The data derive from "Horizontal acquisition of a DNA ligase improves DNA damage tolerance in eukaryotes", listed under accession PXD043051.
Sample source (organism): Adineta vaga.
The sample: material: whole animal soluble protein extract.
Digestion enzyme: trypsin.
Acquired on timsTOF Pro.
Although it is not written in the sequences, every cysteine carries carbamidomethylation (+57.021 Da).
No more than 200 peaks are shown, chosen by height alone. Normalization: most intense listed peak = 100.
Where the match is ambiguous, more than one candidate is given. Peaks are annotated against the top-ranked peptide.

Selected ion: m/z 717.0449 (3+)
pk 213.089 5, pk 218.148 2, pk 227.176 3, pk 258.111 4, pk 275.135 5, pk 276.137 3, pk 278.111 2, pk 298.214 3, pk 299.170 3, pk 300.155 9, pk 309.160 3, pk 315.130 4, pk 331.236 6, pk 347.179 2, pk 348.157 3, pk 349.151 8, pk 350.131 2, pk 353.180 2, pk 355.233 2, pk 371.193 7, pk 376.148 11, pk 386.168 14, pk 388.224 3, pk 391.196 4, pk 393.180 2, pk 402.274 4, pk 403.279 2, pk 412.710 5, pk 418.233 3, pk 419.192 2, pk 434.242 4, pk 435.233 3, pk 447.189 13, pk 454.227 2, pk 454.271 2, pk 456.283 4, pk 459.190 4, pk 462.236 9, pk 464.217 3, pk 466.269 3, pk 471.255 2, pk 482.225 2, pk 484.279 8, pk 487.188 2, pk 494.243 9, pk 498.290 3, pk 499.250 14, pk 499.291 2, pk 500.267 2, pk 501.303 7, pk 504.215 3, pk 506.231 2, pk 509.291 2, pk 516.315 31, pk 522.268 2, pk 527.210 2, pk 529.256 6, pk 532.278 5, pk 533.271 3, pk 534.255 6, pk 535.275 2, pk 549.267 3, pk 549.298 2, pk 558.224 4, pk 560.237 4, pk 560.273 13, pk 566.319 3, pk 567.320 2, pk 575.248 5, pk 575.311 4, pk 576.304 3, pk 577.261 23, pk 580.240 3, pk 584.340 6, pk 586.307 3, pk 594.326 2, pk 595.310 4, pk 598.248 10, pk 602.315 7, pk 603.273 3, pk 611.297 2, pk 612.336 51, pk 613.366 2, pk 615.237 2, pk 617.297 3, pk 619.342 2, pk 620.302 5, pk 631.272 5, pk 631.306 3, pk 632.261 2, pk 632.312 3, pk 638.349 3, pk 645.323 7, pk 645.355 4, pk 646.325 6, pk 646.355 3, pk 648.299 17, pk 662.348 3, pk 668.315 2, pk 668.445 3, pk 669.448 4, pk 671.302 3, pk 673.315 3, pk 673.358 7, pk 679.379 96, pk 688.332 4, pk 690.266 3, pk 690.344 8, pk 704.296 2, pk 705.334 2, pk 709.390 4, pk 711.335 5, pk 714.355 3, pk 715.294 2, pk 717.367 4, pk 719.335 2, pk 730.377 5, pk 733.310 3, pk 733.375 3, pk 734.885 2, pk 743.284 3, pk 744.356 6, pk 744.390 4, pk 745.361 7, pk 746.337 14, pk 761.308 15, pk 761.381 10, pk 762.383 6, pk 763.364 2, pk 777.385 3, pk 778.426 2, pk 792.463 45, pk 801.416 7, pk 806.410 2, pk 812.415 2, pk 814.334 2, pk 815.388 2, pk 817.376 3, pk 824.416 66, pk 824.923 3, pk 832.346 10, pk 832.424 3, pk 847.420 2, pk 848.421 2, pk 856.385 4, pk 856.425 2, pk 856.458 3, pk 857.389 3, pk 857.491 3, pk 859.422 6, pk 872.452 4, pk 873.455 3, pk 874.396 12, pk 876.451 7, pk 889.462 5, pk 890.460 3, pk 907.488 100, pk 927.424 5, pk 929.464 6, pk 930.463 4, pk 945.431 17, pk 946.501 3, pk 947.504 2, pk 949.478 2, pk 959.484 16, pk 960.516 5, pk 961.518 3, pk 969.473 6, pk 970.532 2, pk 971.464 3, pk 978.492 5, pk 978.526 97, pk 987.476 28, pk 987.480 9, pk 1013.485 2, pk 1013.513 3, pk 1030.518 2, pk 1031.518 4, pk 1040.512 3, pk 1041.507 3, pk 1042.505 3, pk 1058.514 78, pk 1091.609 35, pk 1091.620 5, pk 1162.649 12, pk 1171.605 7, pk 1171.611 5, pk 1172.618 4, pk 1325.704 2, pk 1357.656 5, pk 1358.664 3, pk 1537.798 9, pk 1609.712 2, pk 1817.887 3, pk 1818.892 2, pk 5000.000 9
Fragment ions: 218.148 -> y2, 331.236 -> y3, 402.274 -> y4, 516.315 -> y5, 679.379 -> y6, 792.463 -> y7, 907.488 -> y8, 978.526 -> y9, 1091.609 -> y10, 1162.649 -> y11, 1325.704 -> y12, 1537.798 -> y14, 227.176 -> b2, 298.214 -> b3, 355.233 -> b4, 484.279 -> b5, 612.336 -> b6, 709.390 -> b7, 824.416 -> b8, 987.480 -> b9, 1058.514 -> b10, 1171.605 -> b11, 1357.656 -> b13, 662.348 -> y6-NH3, 388.224 -> y7-NH3 2+, 960.516 -> y9-H2O, 466.269 -> b5-H2O, 594.326 -> b6-H2O, 595.310 -> b6-NH3, 806.410 -> b8-H2O, 969.473 -> b9-H2O, 1040.512 -> b10-H2O, 456.283 -> a5, 584.340 -> a6, 959.484 -> a9, 1030.518 -> a10, 213.089 -> int(PD), 258.111 -> int(EQ), 299.170 -> int(NAI), 300.155 -> int(LAD), 315.130 -> int(GEQ), 349.151 -> int(YNA), 371.193 -> int(LAGE), 376.148 -> int(PDY), 386.168 -> int(AGEQ), 391.196 -> int(LYN), 447.189 -> int(PDYA), 462.236 -> int(LYNA), 560.273 -> int(PDYAL), 631.306 -> int(PDYALA), 403.279 -> y4 13C, 632.312 -> int(PDYALA) 13C, 961.518 -> y9-H2O 13C, 1041.507 -> b10-H2O 13C, 1042.505 -> b10-H2O 13C2, 1172.618 -> b11 13C, 1358.664 -> b13 13C
Best match: ILAGEQPDYALADLYNAIAK
How sure: confident, 99%
Close rivals: none
Precursor mass error: +1.2 ppm
Share of listed intensity explained: 58%
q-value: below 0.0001
Neutral mass: 2148.113 Da